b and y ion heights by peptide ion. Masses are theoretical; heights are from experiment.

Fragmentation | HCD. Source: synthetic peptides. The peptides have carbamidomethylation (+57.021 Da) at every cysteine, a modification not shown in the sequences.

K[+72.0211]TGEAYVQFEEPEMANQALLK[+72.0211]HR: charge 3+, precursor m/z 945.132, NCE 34
-----
1884.9272 ... 74 y15+
1737.8589 ... 158 y14+
1608.8163 ... 182 y13+
1479.7737 ... 999 y12+
1382.7209 ... 66 y11+
1354.6161 ... 48 b11+
1266.6130 ... 49 y21++
1253.6783 ... 241 y10+
1225.5735 ... 41 b10+
1138.0624 ... 38 y18++
1122.6378 ... 389 y9+
1096.5310 ... 53 b9+
1056.5308 ... 38 y17++
1051.6007 ... 434 y8+
1006.9966 ... 58 y16++
949.4625 ... 107 b8+
937.5578 ... 279 y7+
869.4330 ... 40 y14++
821.4039 ... 94 b7+
809.4992 ... 394 y6+
740.3904 ... 267 y12++
738.4621 ... 359 y5+
722.3356 ... 171 b6+
691.8641 ... 38 y11++
627.3428 ... 42 y10++
625.3780 ... 344 y4+
559.2722 ... 114 b5+
526.3040 ... 41 y8++
512.2939 ... 377 y3+
488.2351 ... 177 b4+
359.1925 ... 134 b3+
312.1779 ... 340 y2+
302.1711 ... 365 b2+
175.1190 ... 441 y1+
-----

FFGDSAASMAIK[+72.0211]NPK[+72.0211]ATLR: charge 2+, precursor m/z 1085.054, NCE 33
-----
1702.9156 ... 113 y15+
1615.8835 ... 190 y14+
1544.8464 ... 477 y13+
1473.8093 ... 956 y12+
1386.7773 ... 512 y11+
1255.7368 ... 999 y10+
1184.6997 ... 632 y9+
1071.6157 ... 833 y8+
871.4996 ... 667 y7+
757.4567 ... 706 y6+
696.2988 ... 70 b7+
467.1925 ... 127 b4+
460.2878 ... 158 y4+
389.2507 ... 115 y3+
295.1441 ... 126 b2+
288.2030 ... 47 y2+
175.1190 ... 238 y1+
-----

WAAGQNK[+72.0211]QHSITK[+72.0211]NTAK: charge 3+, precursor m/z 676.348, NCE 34
-----
1513.7969 ... 60 y12+
1399.7540 ... 99 y11+
1293.6334 ... 27 b11+
1199.6378 ... 256 y10+
1093.5173 ... 26 b9+
1071.5793 ... 699 y9+
940.9661 ... 30 b16++
934.5204 ... 717 y8+
920.9792 ... 508 y16++
885.4607 ... 999 y15++
849.9421 ... 567 y14++
847.4883 ... 250 y7+
821.4314 ... 83 y13++
757.4021 ... 271 y12++
734.4043 ... 578 y6+
700.3806 ... 123 y11++
633.3566 ... 264 y5+
628.2838 ... 40 b6+
536.2933 ... 105 y9++
514.2408 ... 31 b5+
433.2405 ... 345 y4+
386.1823 ... 26 b4+
329.1608 ... 177 b3+
319.1976 ... 318 y3+
258.1237 ... 784 b2+
218.1499 ... 358 y2+
147.1128 ... 434 y1+
-----

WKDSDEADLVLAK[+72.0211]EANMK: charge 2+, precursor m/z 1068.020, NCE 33
-----
1820.8583 ... 367 y16+
1705.8313 ... 293 y15+
1503.7723 ... 425 y13+
1374.7297 ... 243 y12+
1343.6478 ... 265 b12+
1303.6926 ... 441 y11+
1159.5266 ... 347 b10+
1075.5817 ... 258 y9+
1060.4581 ... 269 b9+
976.5132 ... 999 y8+
947.3741 ... 243 b8+
863.4291 ... 970 y7+
792.3920 ... 804 y6+
632.2675 ... 258 b5+
592.2759 ... 344 y5+
463.2333 ... 489 y4+
430.2085 ... 242 b3+
392.1962 ... 584 y3+
315.1815 ... 185 b2+
278.1533 ... 213 y2+
147.1128 ... 508 y1+
-----

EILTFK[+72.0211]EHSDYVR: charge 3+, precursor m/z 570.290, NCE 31
-----
1353.6433 ... 10 y10+
1252.5957 ... 77 y9+
1105.5272 ... 163 y8+
905.4112 ... 555 y7+
790.4094 ... 4 y12++
776.3686 ... 428 y6+
733.8674 ... 528 y11++
718.3406 ... 9 b11++
677.3253 ... 999 y10++
639.3097 ... 404 y5+
626.8015 ... 895 y9++
553.2673 ... 783 y8++
552.2776 ... 174 y4+
453.2092 ... 65 y7++
437.2507 ... 279 y3+
388.6879 ... 83 y6++
356.2180 ... 44 b3+
274.1874 ... 17 y2+
243.1339 ... 311 b2+
219.1290 ... 22 y3++
175.1190 ... 344 y1+
-----